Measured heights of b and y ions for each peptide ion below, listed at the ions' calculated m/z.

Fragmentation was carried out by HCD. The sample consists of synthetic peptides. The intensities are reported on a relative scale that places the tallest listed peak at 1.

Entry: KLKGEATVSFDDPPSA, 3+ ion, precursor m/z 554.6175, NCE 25
m/z=177.09; relInt=0.13; annotation=y2
m/z=242.19; relInt=0.01; annotation=b2
m/z=274.14; relInt=0.25; annotation=y3
m/z=364.72; relInt=0.03; annotation=b7++
m/z=371.19; relInt=0.29; annotation=y4
m/z=414.25; relInt=0.08; annotation=b8++
m/z=457.77; relInt=0.05; annotation=b9++
m/z=486.22; relInt=0.01; annotation=y5
m/z=531.30; relInt=0.04; annotation=b10++
m/z=588.82; relInt=0.09; annotation=b11++
m/z=627.38; relInt=0.02; annotation=b6
m/z=646.33; relInt=1.00; annotation=b12++
m/z=694.86; relInt=0.37; annotation=b13++
m/z=728.43; relInt=0.05; annotation=b7
m/z=743.38; relInt=0.10; annotation=b14++
m/z=748.31; relInt=0.01; annotation=y7
m/z=786.90; relInt=0.13; annotation=b15++
m/z=827.50; relInt=0.07; annotation=b8
m/z=835.35; relInt=0.02; annotation=y8
m/z=914.53; relInt=0.02; annotation=b9
m/z=1291.65; relInt=0.01; annotation=b12

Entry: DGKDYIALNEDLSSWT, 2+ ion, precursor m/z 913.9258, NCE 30
m/z=120.07; relInt=0.06; annotation=y1
m/z=301.15; relInt=0.19; annotation=b3
m/z=306.14; relInt=0.88; annotation=y2
m/z=393.18; relInt=0.08; annotation=y3
m/z=416.18; relInt=0.53; annotation=b4
m/z=480.21; relInt=0.08; annotation=y4
m/z=579.24; relInt=0.52; annotation=b5
m/z=593.29; relInt=0.06; annotation=y5
m/z=617.78; relInt=0.13; annotation=b11++
m/z=674.33; relInt=0.16; annotation=b12++
m/z=692.33; relInt=1.00; annotation=b6
m/z=763.36; relInt=0.54; annotation=b7
m/z=876.45; relInt=0.59; annotation=b8
m/z=990.49; relInt=0.13; annotation=b9
m/z=1119.53; relInt=0.15; annotation=b10
m/z=1234.56; relInt=0.36; annotation=b11
m/z=1347.64; relInt=0.14; annotation=b12
m/z=1434.67; relInt=0.11; annotation=b13
m/z=1521.71; relInt=0.06; annotation=b14

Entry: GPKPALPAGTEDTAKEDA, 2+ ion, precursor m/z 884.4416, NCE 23
m/z=155.08; relInt=0.27; annotation=b2
m/z=283.18; relInt=0.78; annotation=b3
m/z=451.27; relInt=0.13; annotation=b5
m/z=462.22; relInt=0.16; annotation=y4
m/z=533.26; relInt=0.04; annotation=y5
m/z=564.35; relInt=0.97; annotation=b6
m/z=634.30; relInt=0.19; annotation=y6
m/z=653.84; relInt=0.03; annotation=b14++
m/z=717.88; relInt=0.38; annotation=b15++
m/z=732.44; relInt=0.07; annotation=b8
m/z=743.36; relInt=0.13; annotation=y15++
m/z=749.33; relInt=0.06; annotation=y7
m/z=782.40; relInt=0.74; annotation=b16++
m/z=807.40; relInt=0.63; annotation=y16++
m/z=839.92; relInt=1.00; annotation=b17++
m/z=855.93; relInt=0.03; annotation=y17++
m/z=878.37; relInt=0.04; annotation=y8
m/z=1019.55; relInt=0.06; annotation=b11
m/z=1036.44; relInt=0.06; annotation=y10
m/z=1107.48; relInt=0.04; annotation=y11
m/z=1134.58; relInt=0.15; annotation=b12
m/z=1204.53; relInt=0.77; annotation=y12
m/z=1235.63; relInt=0.04; annotation=b13
m/z=1306.66; relInt=0.13; annotation=b14
m/z=1317.62; relInt=0.06; annotation=y13
m/z=1388.65; relInt=0.04; annotation=y14
m/z=1485.71; relInt=0.51; annotation=y15

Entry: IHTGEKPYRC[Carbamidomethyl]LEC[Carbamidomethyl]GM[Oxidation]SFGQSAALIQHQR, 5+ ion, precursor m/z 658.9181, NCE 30
m/z=175.12; relInt=0.26; annotation=y1
m/z=220.62; relInt=0.04; annotation=y3++
m/z=251.15; relInt=0.50; annotation=b2
m/z=303.18; relInt=0.23; annotation=y2
m/z=352.20; relInt=0.09; annotation=b3
m/z=397.74; relInt=0.07; annotation=y6++
m/z=433.25; relInt=0.14; annotation=y7++
m/z=440.24; relInt=0.32; annotation=y3
m/z=468.77; relInt=0.09; annotation=y8++
m/z=512.29; relInt=0.33; annotation=y9++
m/z=538.26; relInt=0.08; annotation=b5
m/z=567.93; relInt=0.07; annotation=b14+++
m/z=568.30; relInt=0.60; annotation=y4
m/z=576.32; relInt=0.12; annotation=y10++
m/z=602.95; relInt=0.05; annotation=y16+++
m/z=604.83; relInt=1.00; annotation=y11++
m/z=616.94; relInt=0.19; annotation=b15+++
m/z=645.96; relInt=0.10; annotation=b16+++
m/z=678.36; relInt=0.39; annotation=y12++
m/z=681.38; relInt=0.40; annotation=y5
m/z=721.88; relInt=0.38; annotation=y13++
m/z=742.87; relInt=0.11; annotation=b12++
m/z=794.46; relInt=0.20; annotation=y6
m/z=822.88; relInt=0.13; annotation=b13++
m/z=851.40; relInt=0.24; annotation=b14++
m/z=865.50; relInt=0.23; annotation=y7
m/z=924.91; relInt=0.37; annotation=b15++
m/z=968.43; relInt=0.17; annotation=b16++
m/z=968.44; relInt=0.17; annotation=y17++
m/z=1023.57; relInt=0.11; annotation=y9

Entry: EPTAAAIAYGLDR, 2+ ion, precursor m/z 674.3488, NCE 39
m/z=175.12; relInt=1.00; annotation=y1
m/z=227.10; relInt=0.07; annotation=b2
m/z=290.15; relInt=0.11; annotation=y2
m/z=328.15; relInt=0.04; annotation=b3
m/z=399.19; relInt=0.05; annotation=b4
m/z=403.23; relInt=0.05; annotation=y3
m/z=460.25; relInt=0.29; annotation=y4
m/z=470.22; relInt=0.05; annotation=b5
m/z=541.26; relInt=0.04; annotation=b6
m/z=623.31; relInt=0.37; annotation=y5
m/z=694.35; relInt=0.85; annotation=y6
m/z=807.44; relInt=0.57; annotation=y7
m/z=878.47; relInt=0.78; annotation=y8
m/z=949.51; relInt=0.55; annotation=y9
m/z=1020.55; relInt=0.25; annotation=y10
m/z=1121.59; relInt=0.21; annotation=y11
m/z=1218.65; relInt=0.01; annotation=y12

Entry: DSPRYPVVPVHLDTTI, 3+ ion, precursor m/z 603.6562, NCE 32
m/z=132.10; relInt=0.58; annotation=y1
m/z=203.07; relInt=0.09; annotation=b2
m/z=233.15; relInt=0.15; annotation=y2
m/z=310.15; relInt=0.04; annotation=b5++
m/z=358.67; relInt=0.28; annotation=b6++
m/z=408.21; relInt=0.09; annotation=b7++
m/z=448.25; relInt=0.06; annotation=y8++
m/z=456.22; relInt=0.07; annotation=b4
m/z=619.28; relInt=0.21; annotation=b5
m/z=624.33; relInt=0.28; annotation=b11++
m/z=680.87; relInt=0.15; annotation=b12++
m/z=699.37; relInt=0.14; annotation=y6
m/z=738.39; relInt=0.35; annotation=b13++
m/z=788.91; relInt=0.18; annotation=b14++
m/z=803.95; relInt=0.08; annotation=y14++
m/z=815.40; relInt=1.00; annotation=b7
m/z=839.43; relInt=0.07; annotation=b15++
m/z=895.49; relInt=0.59; annotation=y8
m/z=914.47; relInt=0.41; annotation=b8
m/z=994.56; relInt=0.09; annotation=y9
m/z=1110.59; relInt=0.15; annotation=b10

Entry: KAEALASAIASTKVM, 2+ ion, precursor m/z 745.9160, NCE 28
m/z=150.06; relInt=0.03; annotation=y1
m/z=200.14; relInt=0.07; annotation=b2
m/z=249.13; relInt=0.09; annotation=y2
m/z=329.18; relInt=0.08; annotation=b3
m/z=377.22; relInt=0.14; annotation=y3
m/z=400.22; relInt=0.08; annotation=b4
m/z=428.25; relInt=0.06; annotation=b9++
m/z=463.77; relInt=0.04; annotation=b10++
m/z=478.27; relInt=0.05; annotation=y4
m/z=507.28; relInt=0.02; annotation=b11++
m/z=513.30; relInt=0.21; annotation=b5
m/z=565.30; relInt=0.09; annotation=y5
m/z=584.34; relInt=0.17; annotation=b6
m/z=621.86; relInt=0.10; annotation=b13++
m/z=636.34; relInt=0.11; annotation=y6
m/z=671.39; relInt=1.00; annotation=b14++
m/z=742.41; relInt=0.17; annotation=b8
m/z=749.42; relInt=0.05; annotation=y7
m/z=820.46; relInt=0.04; annotation=y8
m/z=855.49; relInt=0.21; annotation=b9
m/z=907.49; relInt=0.12; annotation=y9
m/z=926.53; relInt=0.24; annotation=b10
m/z=978.53; relInt=0.16; annotation=y10
m/z=1013.56; relInt=0.16; annotation=b11
m/z=1091.61; relInt=0.05; annotation=y11
m/z=1114.61; relInt=0.20; annotation=b12
m/z=1162.65; relInt=0.05; annotation=y12
m/z=1242.71; relInt=0.05; annotation=b13
m/z=1291.69; relInt=0.05; annotation=y13
m/z=1362.73; relInt=0.04; annotation=y14

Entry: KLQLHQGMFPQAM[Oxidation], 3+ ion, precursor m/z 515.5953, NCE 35
m/z=166.05; relInt=1.00; annotation=y1
m/z=237.09; relInt=0.41; annotation=y2
m/z=242.19; relInt=0.03; annotation=b2
m/z=310.70; relInt=0.02; annotation=b5++
m/z=365.15; relInt=0.01; annotation=y3
m/z=370.24; relInt=0.02; annotation=b3
m/z=374.73; relInt=0.03; annotation=b6++
m/z=403.24; relInt=0.11; annotation=b7++
m/z=462.20; relInt=0.03; annotation=y4
m/z=468.76; relInt=0.17; annotation=b8++
m/z=483.33; relInt=0.01; annotation=b4
m/z=542.29; relInt=0.29; annotation=b9++
m/z=590.82; relInt=0.06; annotation=b10++
m/z=620.39; relInt=0.06; annotation=b5
m/z=654.85; relInt=0.06; annotation=b11++
m/z=690.37; relInt=0.02; annotation=b12++
m/z=748.45; relInt=0.01; annotation=b6
m/z=805.47; relInt=0.01; annotation=b7
m/z=936.51; relInt=0.05; annotation=b8
m/z=1083.58; relInt=0.11; annotation=b9

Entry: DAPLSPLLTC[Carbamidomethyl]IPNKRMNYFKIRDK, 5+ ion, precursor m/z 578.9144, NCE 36
m/z=147.11; relInt=0.39; annotation=y1
m/z=187.07; relInt=0.38; annotation=b2
m/z=262.14; relInt=0.02; annotation=y2
m/z=284.12; relInt=0.08; annotation=b3
m/z=330.21; relInt=0.01; annotation=y5++
m/z=397.21; relInt=0.02; annotation=b4
m/z=418.24; relInt=0.02; annotation=y3
m/z=484.24; relInt=0.08; annotation=b5
m/z=531.32; relInt=0.07; annotation=y4
m/z=538.30; relInt=0.21; annotation=y12+++
m/z=542.30; relInt=0.03; annotation=y8++
m/z=559.64; relInt=0.02; annotation=b15+++
m/z=570.65; relInt=0.57; annotation=y13+++
m/z=581.29; relInt=0.03; annotation=b6
m/z=608.34; relInt=0.18; annotation=y14+++
m/z=661.69; relInt=0.26; annotation=y15+++
m/z=694.38; relInt=0.05; annotation=b7
m/z=695.37; relInt=0.60; annotation=y16+++
m/z=695.69; relInt=0.64; annotation=b18+++
m/z=733.06; relInt=0.25; annotation=y17+++
m/z=749.92; relInt=0.04; annotation=y11++
m/z=770.76; relInt=0.08; annotation=y18+++
m/z=803.11; relInt=0.18; annotation=y19+++
m/z=806.49; relInt=0.04; annotation=y6
m/z=806.94; relInt=0.07; annotation=y12++
m/z=807.46; relInt=0.07; annotation=b8
m/z=832.12; relInt=0.07; annotation=y20+++
m/z=855.47; relInt=1.00; annotation=y13++
m/z=912.01; relInt=0.15; annotation=y14++
m/z=992.02; relInt=0.15; annotation=y15++
m/z=1042.55; relInt=0.16; annotation=y16++
m/z=1043.03; relInt=0.16; annotation=b18++
m/z=1099.09; relInt=0.08; annotation=y17++
m/z=1155.63; relInt=0.03; annotation=y18++

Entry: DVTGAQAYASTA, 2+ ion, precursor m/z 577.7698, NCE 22
m/z=191.10; relInt=1.00; annotation=y2
m/z=215.10; relInt=0.96; annotation=b2
m/z=278.13; relInt=0.31; annotation=y3
m/z=316.15; relInt=0.34; annotation=b3
m/z=349.17; relInt=0.21; annotation=y4
m/z=444.21; relInt=0.23; annotation=b5
m/z=512.24; relInt=0.32; annotation=y5
m/z=583.27; relInt=0.23; annotation=y6
m/z=643.30; relInt=0.36; annotation=b7
m/z=806.37; relInt=0.46; annotation=b8
m/z=877.41; relInt=0.25; annotation=b9
m/z=940.44; relInt=0.32; annotation=y10
m/z=964.44; relInt=0.29; annotation=b10